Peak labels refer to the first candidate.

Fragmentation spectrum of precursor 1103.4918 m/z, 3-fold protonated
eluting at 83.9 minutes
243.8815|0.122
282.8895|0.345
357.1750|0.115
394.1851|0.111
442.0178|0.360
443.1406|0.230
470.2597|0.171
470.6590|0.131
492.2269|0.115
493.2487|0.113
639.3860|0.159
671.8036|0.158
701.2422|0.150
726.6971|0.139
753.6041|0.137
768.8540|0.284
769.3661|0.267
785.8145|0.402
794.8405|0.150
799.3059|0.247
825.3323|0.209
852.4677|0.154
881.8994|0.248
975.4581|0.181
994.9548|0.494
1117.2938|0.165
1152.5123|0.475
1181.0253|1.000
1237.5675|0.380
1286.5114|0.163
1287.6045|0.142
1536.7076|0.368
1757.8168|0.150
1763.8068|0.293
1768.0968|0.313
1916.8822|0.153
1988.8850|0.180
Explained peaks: y4 (492.23) | y9 (975.46) | y12²⁺ (671.80) | y14 (1536.71) | y14²⁺ (768.85) | y16²⁺ (881.90) | y18 (1988.89) | y18²⁺ (994.95) | y21²⁺ (1152.51) | y22²⁺ (1181.03) | y23²⁺ (1237.57) | b4-H2O (443.14)
First choice: ESEDSSTVIGPSMPEPEPPHTEPVESATEDK
Confidence in the match: probable
Formula: C138H214N34O58S | Precursor error: -0.8 ppm | Intensity explained: 46% | Species: Sparus aurata | Precursor neutral mass: 3307.454 Da | Residues whose order the peaks leave open: E1-V8, P11-M13, P14-E15, P16-E17, H20-E22, P23-A27, T28-K31

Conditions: Material from Sparus aurata was analysed. Sample conditions: material: skin mucus; treatment: hypoxia. For digestion, trypsin was used. Data acquired on Q Exactive.